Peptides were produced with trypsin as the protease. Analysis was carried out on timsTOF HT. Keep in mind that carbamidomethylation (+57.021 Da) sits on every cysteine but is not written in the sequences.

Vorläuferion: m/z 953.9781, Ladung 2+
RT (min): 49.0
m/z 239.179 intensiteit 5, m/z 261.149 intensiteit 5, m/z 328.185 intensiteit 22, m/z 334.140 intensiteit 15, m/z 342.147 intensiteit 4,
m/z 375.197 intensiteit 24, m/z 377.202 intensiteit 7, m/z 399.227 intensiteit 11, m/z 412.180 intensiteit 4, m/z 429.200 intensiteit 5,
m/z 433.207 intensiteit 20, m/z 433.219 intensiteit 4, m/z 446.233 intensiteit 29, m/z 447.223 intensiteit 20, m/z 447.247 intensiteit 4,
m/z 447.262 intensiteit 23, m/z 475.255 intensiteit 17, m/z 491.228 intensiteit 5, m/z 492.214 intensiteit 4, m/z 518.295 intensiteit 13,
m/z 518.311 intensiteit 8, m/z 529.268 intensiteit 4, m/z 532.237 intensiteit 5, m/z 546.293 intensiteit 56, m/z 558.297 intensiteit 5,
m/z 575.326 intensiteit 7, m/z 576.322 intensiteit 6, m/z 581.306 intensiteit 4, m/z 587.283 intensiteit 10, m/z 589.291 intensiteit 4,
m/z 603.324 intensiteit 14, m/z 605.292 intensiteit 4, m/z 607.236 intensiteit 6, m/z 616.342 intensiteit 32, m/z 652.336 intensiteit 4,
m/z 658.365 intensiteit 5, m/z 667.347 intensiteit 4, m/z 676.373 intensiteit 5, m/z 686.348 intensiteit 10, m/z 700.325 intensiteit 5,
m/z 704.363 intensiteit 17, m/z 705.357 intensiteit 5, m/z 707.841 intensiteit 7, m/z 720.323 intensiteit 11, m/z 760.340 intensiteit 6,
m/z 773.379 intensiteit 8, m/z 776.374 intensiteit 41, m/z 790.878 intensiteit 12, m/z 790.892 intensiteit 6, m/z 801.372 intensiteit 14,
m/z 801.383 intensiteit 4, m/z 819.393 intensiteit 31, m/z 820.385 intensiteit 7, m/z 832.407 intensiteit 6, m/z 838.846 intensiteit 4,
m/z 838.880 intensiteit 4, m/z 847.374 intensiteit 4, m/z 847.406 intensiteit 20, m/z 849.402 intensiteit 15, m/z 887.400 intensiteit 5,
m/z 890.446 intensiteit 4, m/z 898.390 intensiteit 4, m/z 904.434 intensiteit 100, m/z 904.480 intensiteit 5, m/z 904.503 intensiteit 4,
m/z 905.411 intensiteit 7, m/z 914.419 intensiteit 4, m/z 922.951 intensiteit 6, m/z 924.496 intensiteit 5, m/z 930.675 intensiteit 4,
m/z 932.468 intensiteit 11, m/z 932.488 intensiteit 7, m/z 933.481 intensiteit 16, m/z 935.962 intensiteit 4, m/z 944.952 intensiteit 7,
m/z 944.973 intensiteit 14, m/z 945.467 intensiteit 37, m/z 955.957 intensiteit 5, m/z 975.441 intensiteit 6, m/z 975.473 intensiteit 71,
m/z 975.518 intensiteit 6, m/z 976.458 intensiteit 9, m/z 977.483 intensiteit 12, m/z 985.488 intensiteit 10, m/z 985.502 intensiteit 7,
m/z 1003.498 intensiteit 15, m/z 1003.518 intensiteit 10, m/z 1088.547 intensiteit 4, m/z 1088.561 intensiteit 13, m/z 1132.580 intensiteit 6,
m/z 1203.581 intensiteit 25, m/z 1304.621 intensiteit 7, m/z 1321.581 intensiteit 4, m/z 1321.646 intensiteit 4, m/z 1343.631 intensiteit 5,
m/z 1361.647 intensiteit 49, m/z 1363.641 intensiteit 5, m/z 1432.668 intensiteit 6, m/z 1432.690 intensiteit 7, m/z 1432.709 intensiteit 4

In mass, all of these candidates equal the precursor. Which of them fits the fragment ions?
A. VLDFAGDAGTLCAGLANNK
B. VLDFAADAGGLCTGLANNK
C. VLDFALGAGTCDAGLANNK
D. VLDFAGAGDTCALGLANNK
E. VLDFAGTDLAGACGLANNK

E

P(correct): 99%
Interpreted peaks: y3 at 375.20; y4 at 446.23; y6 at 616.34; y7 at 776.37; y8 at 847.41; y9 at 904.43; y10 at 975.47; y11 at 1088.55; y12 at 1203.58; y13 at 1304.62; y14 at 1361.65; y15 at 1432.69; b3 at 328.19; b4 at 475.26; b5 at 546.29; b6 at 603.32; b7 at 704.36; b8 at 819.39; b9 at 932.47; b10 at 1003.52; y9-NH3 at 887.40; y14-H2O at 1343.63; y15-H2O(2+) at 707.84; y17-H2O(2+) at 838.88; b7-H2O at 686.35; b8-H2O at 801.38; b10-H2O at 985.50; a4 at 447.26; a5 at 518.30; a9 at 904.48; a10 at 975.52; p-H2O(2+) at 944.97; p-NH3(2+) at 945.47; internal-DFA at 334.14; internal-LDFA at 447.22